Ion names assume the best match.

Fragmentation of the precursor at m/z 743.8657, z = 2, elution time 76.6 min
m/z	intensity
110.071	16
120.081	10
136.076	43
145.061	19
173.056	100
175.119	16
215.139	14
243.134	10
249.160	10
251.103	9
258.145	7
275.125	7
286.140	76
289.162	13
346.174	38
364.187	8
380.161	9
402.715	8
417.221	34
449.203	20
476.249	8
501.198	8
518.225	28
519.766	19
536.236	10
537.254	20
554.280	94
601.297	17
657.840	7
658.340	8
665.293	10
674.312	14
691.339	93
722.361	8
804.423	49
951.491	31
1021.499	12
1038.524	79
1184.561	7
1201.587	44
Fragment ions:
y1 +R	175.119
y2 +N	289.162
y3 +Q	417.221
y4 +H	554.280
y5 +H	691.339
y5(2+)	346.174
y6 +L	804.423
y6(2+)	402.715
y7 +F	951.491
y7(2+)	476.249
y8 +S	1038.524
y8(2+)	519.766
y9 +Y	1201.587
y9(2+)	601.297
y10(2+) +L	657.840
b1 +(+43.01)-E	173.056
b2 +L	286.140
b3 +Y	449.203
b4 +S	536.236
y4-NH3	537.254
y5-NH3	674.312
y8-NH3	1021.499
y9-NH3	1184.561
b4-H2O	518.225
b5-H2O	665.293
a1	145.061
a2	258.145
int YS	251.103
int HH	275.125
int LYS	364.187
imm H	110.071
imm F	120.081
imm Y	136.076
y10(2+) isotope	658.340
Rank 1: (+43.01)-ELYSFLHHQNR (prob. 99%)
Chemical formula: C66H95N21O19; Share of listed intensity explained: 94%; From protein: Uridylate-specific endoribonuclease (ENDOU, P21128); Precursor neutral mass: 1485.717 Da

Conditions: Sample from Homo sapiens. The sample: clinical group: histologically normal; time: fetal; material: placenta; extract: basic reversed-phase peptide fractionation; method: basic reversed-phase fractionation, LTQ Orbitrap Elite; fraction: 17. The digest was prepared with trypsin. The fragmentation method was HCD.